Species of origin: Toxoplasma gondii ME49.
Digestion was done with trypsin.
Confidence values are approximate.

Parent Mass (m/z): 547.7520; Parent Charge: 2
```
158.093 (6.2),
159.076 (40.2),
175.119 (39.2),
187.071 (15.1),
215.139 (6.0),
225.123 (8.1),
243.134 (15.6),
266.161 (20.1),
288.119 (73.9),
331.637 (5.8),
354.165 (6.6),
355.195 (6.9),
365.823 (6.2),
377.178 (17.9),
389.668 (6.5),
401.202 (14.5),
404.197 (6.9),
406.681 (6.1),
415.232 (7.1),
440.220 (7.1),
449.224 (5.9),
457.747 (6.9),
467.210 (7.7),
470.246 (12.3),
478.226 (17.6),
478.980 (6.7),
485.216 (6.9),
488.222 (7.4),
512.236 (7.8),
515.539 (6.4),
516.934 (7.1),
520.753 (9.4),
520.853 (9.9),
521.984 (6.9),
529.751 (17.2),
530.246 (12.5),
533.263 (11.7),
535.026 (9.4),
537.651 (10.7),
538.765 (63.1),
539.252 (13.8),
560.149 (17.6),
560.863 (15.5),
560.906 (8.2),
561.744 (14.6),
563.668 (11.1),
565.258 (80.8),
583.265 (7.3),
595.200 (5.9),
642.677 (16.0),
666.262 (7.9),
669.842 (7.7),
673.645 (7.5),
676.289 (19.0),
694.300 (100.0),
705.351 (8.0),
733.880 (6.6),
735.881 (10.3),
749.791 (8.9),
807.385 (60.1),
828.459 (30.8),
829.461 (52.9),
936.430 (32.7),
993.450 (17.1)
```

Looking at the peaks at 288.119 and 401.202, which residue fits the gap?
The two peaks differ by 113.083; this matches leucine or isoleucine (L/I), residue mass 113.084.

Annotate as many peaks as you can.
175.119 y1 +R, 377.178 y3 +SD, 478.226 y4 +T, 565.258 y5 +S, 694.300 y6 +E, 807.385 y7 +L, 404.197 y7(2+), 936.430 y8 +E, 993.450 y9 +G, 159.076 b2 +TG, 288.119 b3 +E, 401.202 b4 +L, 530.246 b5 +E, 158.093 y1-NH3, 676.289 y6-H2O, 488.222 y9-H2O(2+), 512.236 b5-H2O, 187.071 int(GE), 215.139 int(EL-CO), 225.123 int(EL-H2O), 243.134 int(EL)

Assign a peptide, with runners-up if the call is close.
TGELESTSDR [99%]

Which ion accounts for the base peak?
Ion y6 is the peak at m/z 694.300: the last 6 residues (ESTSDR), charge 1+.

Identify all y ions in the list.
y1, y3, y4, y5, y6, y7, y8 and y9.